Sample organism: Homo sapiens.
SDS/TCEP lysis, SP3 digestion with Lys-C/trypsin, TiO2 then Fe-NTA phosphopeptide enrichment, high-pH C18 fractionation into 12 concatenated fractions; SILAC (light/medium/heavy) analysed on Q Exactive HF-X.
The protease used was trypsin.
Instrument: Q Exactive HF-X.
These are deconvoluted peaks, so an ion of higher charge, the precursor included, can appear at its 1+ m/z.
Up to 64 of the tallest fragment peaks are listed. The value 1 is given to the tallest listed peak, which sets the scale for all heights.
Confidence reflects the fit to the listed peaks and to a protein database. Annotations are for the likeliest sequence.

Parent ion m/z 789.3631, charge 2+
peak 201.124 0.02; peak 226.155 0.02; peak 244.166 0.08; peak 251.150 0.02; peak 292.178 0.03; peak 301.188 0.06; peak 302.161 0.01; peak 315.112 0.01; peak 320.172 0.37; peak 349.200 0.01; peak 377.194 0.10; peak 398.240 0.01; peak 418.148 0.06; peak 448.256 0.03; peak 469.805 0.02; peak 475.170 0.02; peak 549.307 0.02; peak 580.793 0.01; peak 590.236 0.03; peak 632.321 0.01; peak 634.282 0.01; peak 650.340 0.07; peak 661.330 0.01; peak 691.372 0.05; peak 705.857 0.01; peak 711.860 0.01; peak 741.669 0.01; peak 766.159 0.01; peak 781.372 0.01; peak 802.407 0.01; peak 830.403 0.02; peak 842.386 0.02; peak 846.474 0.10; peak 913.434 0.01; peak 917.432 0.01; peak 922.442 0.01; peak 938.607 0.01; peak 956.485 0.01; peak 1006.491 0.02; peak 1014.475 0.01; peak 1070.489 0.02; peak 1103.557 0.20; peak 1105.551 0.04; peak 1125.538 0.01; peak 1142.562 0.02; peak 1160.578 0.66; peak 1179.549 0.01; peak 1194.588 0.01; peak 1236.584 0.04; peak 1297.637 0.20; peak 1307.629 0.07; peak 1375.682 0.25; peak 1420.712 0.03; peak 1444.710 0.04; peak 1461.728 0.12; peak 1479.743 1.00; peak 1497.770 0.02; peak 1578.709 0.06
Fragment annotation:
244.166: y2 +PK
301.188: y3 +G
448.256: y4 +F
549.307: y5 +T
846.474: y8 +PVT
1103.557: y10 +PC(cam)
1160.578: y11 +G
580.793: y11 2+
1297.637: y12 +H
705.857: y13 2+ +L
418.148: b3 +S(ph)LH
475.170: b4 +G
226.155: y2-H2O
1142.562: y11-H2O
320.172: b3-H3PO4
377.194: b4-H3PO4
634.282: b6-H3PO4
830.403: b8-H3PO4
1236.584: b12-H3PO4
201.124: int(VT)
251.150: int(LH)
315.112: int(GPC(cam))
Interpretation: S(ph)LHGPC(cam)PVTTFGPK
ID confidence: 0.99
Modified residues: phosphorylation on S1 and carbamidomethylation on C6; Molecular formula: C67H105N18O22PS; Matched intensity: 50%; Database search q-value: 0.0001; Protein match: NAD kinase (NADK, O95544)